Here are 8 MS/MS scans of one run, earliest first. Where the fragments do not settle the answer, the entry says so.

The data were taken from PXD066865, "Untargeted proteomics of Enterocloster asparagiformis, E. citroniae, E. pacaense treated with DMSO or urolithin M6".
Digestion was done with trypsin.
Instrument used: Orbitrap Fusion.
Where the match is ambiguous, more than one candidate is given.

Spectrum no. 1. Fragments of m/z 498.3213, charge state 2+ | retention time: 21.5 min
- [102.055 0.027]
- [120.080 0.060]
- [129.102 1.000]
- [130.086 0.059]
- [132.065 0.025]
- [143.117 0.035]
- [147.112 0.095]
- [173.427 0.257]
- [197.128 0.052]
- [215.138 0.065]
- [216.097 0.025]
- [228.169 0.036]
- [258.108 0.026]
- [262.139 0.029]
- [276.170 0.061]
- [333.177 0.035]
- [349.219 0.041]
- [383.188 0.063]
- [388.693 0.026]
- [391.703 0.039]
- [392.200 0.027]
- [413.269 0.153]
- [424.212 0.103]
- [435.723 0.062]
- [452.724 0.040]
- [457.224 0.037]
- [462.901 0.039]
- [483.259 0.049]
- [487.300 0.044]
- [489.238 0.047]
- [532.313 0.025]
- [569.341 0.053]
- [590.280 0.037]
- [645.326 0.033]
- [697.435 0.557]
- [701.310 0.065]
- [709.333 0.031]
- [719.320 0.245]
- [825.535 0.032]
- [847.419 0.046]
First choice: AVKPLPSRK - favoured, 75%
Marked peaks: 147.112 is y1 | 487.300 is y4 | 697.435 is y6 | 349.219 is y6^2+ | 825.535 is y7 | 413.269 is y7^2+ | 129.102 is y1-H2O | 130.086 is y1-NH3 | 143.117 is a2
Likely co-fragmented peptide: FKEQEADK, 2+, precursor 497.75. Ions: 262.139 is y2 | 276.170 is b2 | 333.177 is y3 | 590.280 is y5 | 719.320 is y6 | 847.419 is y7

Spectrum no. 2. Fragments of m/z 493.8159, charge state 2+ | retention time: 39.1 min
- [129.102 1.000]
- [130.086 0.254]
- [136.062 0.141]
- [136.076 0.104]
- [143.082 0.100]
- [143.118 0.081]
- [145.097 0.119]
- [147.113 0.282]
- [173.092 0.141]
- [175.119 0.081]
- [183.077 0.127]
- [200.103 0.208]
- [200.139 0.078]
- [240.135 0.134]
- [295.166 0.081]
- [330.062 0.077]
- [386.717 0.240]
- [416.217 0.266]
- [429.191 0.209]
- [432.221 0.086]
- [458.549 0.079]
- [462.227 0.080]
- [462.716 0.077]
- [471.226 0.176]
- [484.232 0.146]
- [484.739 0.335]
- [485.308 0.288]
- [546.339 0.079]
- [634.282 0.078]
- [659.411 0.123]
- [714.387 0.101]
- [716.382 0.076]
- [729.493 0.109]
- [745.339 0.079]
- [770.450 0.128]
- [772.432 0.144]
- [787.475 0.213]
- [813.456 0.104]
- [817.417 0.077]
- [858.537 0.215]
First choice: KEVIELKK - favoured, 70%
Marked peaks: 147.113 is y1 | 729.493 is y6 | 858.537 is y7 | 129.102 is y1-H2O | 130.086 is y1-NH3 | 240.135 is b2-H2O | 485.308 is p-NH3^2+

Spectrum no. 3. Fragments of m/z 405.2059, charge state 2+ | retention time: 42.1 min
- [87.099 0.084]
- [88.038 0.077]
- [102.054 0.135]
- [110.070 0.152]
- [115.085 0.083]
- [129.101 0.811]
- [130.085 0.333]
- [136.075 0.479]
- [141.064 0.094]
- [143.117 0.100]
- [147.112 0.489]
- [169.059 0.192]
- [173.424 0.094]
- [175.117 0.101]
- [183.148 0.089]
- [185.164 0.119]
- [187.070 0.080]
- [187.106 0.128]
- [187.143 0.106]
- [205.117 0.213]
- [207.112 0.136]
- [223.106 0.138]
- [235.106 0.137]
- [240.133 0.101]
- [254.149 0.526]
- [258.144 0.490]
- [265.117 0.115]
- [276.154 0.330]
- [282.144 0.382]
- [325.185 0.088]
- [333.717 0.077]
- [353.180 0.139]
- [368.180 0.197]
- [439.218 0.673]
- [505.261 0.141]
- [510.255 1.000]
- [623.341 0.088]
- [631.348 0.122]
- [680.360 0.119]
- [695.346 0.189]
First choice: EGIAYEK - secure, 99%
Share of listed intensity explained: 66% | Cleavages seen: 6 of 6 | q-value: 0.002 | Source protein: Phosphoglucosamine mutase (glmM, A0ABV1D0V2) | Residues the ladder does not order: none
Marked peaks: 147.112 is y1 | 276.154 is y2 | 439.218 is y3 | 510.255 is y4 | 623.341 is y5 | 680.360 is y6 | 187.070 is b2 | 129.101 is y1-H2O | 130.085 is y1-NH3 | 258.144 is y2-H2O | 169.059 is b2-H2O | 282.144 is b3-H2O | 353.180 is b4-H2O | 102.054 is a1 | 207.112 is internal AY-CO | 235.106 is internal AY | 136.075 is Y immonium

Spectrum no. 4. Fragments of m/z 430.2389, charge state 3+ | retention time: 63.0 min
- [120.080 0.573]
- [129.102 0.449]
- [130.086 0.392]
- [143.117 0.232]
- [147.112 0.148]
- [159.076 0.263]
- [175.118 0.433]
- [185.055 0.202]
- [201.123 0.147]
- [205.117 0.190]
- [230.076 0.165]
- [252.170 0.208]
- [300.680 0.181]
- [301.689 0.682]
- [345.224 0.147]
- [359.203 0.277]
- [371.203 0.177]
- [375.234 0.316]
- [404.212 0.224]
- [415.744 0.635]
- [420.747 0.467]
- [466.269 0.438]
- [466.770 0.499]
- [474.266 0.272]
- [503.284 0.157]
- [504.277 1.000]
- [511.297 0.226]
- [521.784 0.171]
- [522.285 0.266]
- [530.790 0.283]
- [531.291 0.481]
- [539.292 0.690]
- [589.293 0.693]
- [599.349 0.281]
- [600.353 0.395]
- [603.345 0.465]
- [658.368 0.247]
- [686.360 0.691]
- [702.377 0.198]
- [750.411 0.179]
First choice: VRDPAFVETVR - secure, 98%
Share of listed intensity explained: 35% | Cleavages seen: 6 of 10 | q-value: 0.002 | Source protein: Methionyl-tRNA formyltransferase (fmt, C0D9B3) | Residues the ladder does not order: V1-D3, P4-A5, T9-V10
Marked peaks: 175.118 is y1 | 375.234 is y3 | 504.277 is y4 | 603.345 is y5 | 750.411 is y6 | 371.203 is b3 | 539.292 is b5 | 686.360 is b6 | 120.080 is b2-NH3^2+ | 511.297 is a5 | 658.368 is a6

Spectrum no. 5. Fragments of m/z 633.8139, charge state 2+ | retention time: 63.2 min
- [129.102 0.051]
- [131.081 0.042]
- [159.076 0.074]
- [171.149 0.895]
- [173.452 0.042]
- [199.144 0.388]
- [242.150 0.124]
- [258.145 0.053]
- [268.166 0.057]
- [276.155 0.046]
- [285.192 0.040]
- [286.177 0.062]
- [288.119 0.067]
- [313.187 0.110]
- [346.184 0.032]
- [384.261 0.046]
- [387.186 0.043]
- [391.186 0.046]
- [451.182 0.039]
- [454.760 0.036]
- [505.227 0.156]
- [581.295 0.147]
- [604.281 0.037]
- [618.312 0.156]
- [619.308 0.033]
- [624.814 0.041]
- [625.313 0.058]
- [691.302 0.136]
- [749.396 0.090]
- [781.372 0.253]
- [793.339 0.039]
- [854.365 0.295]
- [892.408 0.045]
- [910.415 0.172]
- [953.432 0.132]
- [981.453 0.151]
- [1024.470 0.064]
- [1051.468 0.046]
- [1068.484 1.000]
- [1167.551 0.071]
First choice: VVSAEYLNDEK - secure, 99%
Share of listed intensity explained: 73% | Cleavages seen: 9 of 10 | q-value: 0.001 | Residues the ladder does not order: E10-K11
Marked peaks: 276.155 is y2 | 391.186 is y3 | 505.227 is y4 | 618.312 is y5 | 781.372 is y6 | 910.415 is y7 | 981.453 is y8 | 1068.484 is y9 | 1167.551 is y10 | 199.144 is b2 | 286.177 is b3 | 129.102 is y1-H2O | 258.145 is y2-H2O | 892.408 is y7-H2O | 268.166 is b3-H2O | 171.149 is a2 | 624.814 is p-H2O^2+ | 131.081 is internal SA-CO | 159.076 is internal SA | 288.119 is internal SAE | 387.186 is internal VSAE | 451.182 is internal SAEY | 625.313 is p-H2O^2+ iso1

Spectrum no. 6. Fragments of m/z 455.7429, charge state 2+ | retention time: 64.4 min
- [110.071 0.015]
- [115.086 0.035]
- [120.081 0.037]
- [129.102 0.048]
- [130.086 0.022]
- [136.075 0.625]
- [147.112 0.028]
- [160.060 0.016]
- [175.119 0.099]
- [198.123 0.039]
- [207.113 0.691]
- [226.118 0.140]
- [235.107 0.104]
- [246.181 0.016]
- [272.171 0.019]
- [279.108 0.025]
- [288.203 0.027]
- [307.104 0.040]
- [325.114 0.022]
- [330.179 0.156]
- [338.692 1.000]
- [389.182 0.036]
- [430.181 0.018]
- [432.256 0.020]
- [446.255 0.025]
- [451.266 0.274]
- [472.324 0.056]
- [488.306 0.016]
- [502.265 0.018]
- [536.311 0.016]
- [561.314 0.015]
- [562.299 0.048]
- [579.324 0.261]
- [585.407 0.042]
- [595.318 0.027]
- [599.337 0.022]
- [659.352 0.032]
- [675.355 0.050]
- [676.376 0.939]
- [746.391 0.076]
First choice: AYPQYLR - probable, 85%
Share of listed intensity explained: 87% | Cleavages seen: 5 of 6 | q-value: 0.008 | Residues the ladder does not order: A1-Y2
Marked peaks: 175.119 is y1 | 288.203 is y2 | 451.266 is y3 | 579.324 is y4 | 676.376 is y5 | 338.692 is y5^2+ | 235.107 is b2 | 561.314 is y4-H2O | 562.299 is y4-NH3 | 659.352 is y5-NH3 | 330.179 is y5-NH3^2+ | 207.113 is a2 | 198.123 is internal PQ-CO | 226.118 is internal PQ | 389.182 is internal YPQ | 502.265 is internal PQYL | 136.075 is Y immonium

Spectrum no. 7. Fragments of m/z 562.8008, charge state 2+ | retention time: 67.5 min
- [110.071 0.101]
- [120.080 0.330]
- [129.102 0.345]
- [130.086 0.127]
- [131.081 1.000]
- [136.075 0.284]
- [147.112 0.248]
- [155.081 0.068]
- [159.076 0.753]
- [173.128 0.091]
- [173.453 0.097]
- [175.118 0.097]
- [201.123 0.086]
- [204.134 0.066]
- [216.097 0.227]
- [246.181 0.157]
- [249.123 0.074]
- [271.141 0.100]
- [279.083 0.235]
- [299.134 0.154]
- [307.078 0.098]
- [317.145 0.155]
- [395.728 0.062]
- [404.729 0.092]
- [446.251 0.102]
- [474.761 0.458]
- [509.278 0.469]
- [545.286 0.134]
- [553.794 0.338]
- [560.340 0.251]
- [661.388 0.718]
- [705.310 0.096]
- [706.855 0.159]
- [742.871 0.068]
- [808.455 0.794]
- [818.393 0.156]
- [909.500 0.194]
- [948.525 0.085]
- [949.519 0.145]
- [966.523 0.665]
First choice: SAGTFTSNIVK - favoured, 65%; else SAGTFTTNVVK - outside chance, 30%
The evidence is split between these peptides.
Marked peaks (top candidate): 147.112 is y1 | 246.181 is y2 | 560.340 is y5 | 661.388 is y6 | 808.455 is y7 | 404.729 is y7^2+ | 909.500 is y8 | 966.523 is y9 | 159.076 is b2 | 216.097 is b3 | 317.145 is b4 | 129.102 is y1-H2O | 130.086 is y1-NH3 | 395.728 is y7-H2O^2+ | 446.251 is y8-H2O^2+ | 474.761 is y9-H2O^2+ | 299.134 is b4-H2O | 131.081 is a2 | 553.794 is p-H2O^2+ | 249.123 is internal TF | 120.080 is F immonium

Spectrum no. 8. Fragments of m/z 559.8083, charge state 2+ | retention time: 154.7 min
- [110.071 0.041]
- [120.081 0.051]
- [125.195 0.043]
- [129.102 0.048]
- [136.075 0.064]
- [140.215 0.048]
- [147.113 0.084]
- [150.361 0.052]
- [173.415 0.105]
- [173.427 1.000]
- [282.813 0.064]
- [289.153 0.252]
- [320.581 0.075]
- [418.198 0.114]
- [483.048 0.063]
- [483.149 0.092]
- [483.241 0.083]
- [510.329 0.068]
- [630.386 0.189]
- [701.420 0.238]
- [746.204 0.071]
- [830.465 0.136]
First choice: not identified